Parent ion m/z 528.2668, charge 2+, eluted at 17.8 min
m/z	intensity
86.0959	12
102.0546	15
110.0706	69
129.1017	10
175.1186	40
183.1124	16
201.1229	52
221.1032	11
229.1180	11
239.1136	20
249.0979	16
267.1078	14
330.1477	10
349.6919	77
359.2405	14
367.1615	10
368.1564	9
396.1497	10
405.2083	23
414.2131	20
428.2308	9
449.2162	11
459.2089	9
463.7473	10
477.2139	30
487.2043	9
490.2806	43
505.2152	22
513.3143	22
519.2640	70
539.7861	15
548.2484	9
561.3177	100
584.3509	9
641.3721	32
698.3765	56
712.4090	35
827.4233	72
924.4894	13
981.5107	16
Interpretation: EVEHAMAIR
Probability correct: 99%
Close rivals: none found
Molecular formula: C44H74N14O14S
Calculated mass: 1054.5230 Da
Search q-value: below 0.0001
Order taken from the database: A7-I8
Annotated peaks:
561.3177: y5
349.6919: y6^2
827.4233: y7
519.2640: p-H2O^2
110.0706: imm. H
698.3765: y6
201.1229: a2
490.2806: y4
175.1186: y1
477.2139: b4-H2O
405.2083: y7-H2O^2
239.1136: EH-CO internal
414.2131: y7^2
249.0979: EH-H2O internal
102.0546: a1
359.2405: y3
267.1078: EH internal
86.0959: imm. L/I
229.1180: b2
463.7473: y8^2
548.2484: b5-H2O

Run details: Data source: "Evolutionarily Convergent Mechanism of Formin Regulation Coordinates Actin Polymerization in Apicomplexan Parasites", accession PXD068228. The sample comes from Toxoplasma gondii ME49. Sample details: strain: ME49; extract: in-gel tryptic digest. The protein sample was treated with trypsin for digestion. The mass spectrometer was Orbitrap Eclipse.